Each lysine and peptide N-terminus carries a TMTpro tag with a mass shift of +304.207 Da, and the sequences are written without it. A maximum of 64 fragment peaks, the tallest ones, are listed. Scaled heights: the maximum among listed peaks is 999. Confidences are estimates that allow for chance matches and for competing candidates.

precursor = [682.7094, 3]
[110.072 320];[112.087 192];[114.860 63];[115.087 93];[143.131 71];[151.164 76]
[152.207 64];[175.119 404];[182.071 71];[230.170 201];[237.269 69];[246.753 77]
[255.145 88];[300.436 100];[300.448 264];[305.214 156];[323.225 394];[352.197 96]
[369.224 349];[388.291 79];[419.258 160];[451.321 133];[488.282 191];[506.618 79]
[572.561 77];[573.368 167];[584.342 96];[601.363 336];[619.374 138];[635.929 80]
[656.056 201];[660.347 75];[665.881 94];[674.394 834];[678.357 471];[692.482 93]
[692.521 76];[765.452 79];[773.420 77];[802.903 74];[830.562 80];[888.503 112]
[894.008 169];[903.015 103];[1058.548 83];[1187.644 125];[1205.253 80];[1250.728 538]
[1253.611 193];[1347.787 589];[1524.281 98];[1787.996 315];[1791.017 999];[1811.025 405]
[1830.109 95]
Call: NS(ph)LPPSHQKPPR, probability 0.99
Modified residues: phosphorylation on S2 | Cleavages seen: 5 of 11 | Species: Homo sapiens
Fragment ions: 674.394 y9^2 | 1347.787 y9 | 1250.728 y8 | 175.119 y1 | 369.224 y3 | 601.363 b3-H3PO4 | 110.072 imm(H) | 112.087 imm(R-NH3) | 488.282 b2-H3PO4 | 419.258 b1 | 305.214 tag ion | 352.197 y3-NH3 | 665.881 y9-NH3^2 | 255.145 y2-NH3 | 765.452 y11-H3PO4^2

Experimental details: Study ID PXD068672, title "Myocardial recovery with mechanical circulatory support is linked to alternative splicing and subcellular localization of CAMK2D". Sampled organism(s): Homo sapiens. The sample: material: left ventricular myocardium. Cleavage enzyme: trypsin. Instrument used: Q Exactive HF-X. Where isotope peaks gave a fragment's charge, it was converted to its singly charged m/z.